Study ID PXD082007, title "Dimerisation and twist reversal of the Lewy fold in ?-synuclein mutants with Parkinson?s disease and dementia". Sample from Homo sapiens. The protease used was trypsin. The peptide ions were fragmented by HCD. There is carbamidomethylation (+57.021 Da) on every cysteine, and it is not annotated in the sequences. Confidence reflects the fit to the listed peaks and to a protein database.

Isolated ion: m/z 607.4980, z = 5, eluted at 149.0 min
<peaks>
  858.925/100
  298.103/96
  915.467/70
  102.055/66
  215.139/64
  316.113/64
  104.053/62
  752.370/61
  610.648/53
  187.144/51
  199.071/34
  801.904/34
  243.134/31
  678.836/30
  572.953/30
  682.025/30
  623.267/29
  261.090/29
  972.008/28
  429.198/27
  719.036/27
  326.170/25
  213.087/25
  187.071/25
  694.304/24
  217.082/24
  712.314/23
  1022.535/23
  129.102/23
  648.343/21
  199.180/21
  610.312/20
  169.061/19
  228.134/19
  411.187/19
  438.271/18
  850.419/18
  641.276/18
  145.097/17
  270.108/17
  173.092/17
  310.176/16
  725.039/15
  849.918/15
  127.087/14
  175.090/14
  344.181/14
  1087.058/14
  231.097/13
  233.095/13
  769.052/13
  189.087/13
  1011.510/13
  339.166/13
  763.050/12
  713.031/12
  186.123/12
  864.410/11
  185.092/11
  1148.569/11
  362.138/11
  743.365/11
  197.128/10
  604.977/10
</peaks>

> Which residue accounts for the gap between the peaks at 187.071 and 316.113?
Here the gap is 129.042, a match for glutamate (E) with its residue mass of 129.043.

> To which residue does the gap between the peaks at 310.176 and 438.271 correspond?
The difference is 128.095, which corresponds to lysine (K), residue mass 128.095.

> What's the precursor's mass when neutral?
Subtract 1.00728 from the m/z and multiply the result by 5: 3032.454 Da.

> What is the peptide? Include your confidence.
[+42.0106]-GSELETAMETLINVFHAHSGKEGDKYK
Conf.: 99%
Other candidates: none in contention

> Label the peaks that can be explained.
102.055,immonium E
104.053,immonium M
129.102,y1-H2O
145.097,int. TA-CO
169.061,b2-H2O
173.092,int. TA
186.123,int. GK
187.071,b2
187.144,int. TL-CO
189.087,int. SE-CO
197.128,int. TL-H2O
199.071,int. SE-H2O
213.087,int. ET-H2O
215.139,int. TL
217.082,int. SE
228.134,int. IN
231.097,int. ET
233.095,int. ME-CO
243.134,int. EL
261.090,int. ME
298.103,b3-H2O
310.176,y2
316.113,b3
326.170,int. LET-H2O
344.181,int. LET
362.138,int. MET
411.187,b4-H2O
429.198,b4
438.271,y3
572.953,y15+++
610.648,y16+++
641.276,b6-H2O
648.343,y17+++
678.836,y12++
682.025,y18+++
712.314,b7-H2O
725.039,y19+++
743.365,y13-H2O++
752.370,y13++
801.904,y14++
849.918,y15-H2O++
850.419,y15-H2O++ isotope
858.925,y15++
915.467,y16++
972.008,y17++
1011.510,y9
1022.535,y18++
1087.058,y19++
1148.569,y10

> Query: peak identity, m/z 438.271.
The ion y3 accounts for m/z 438.271: the last 3 residues (KYK), charge 1+.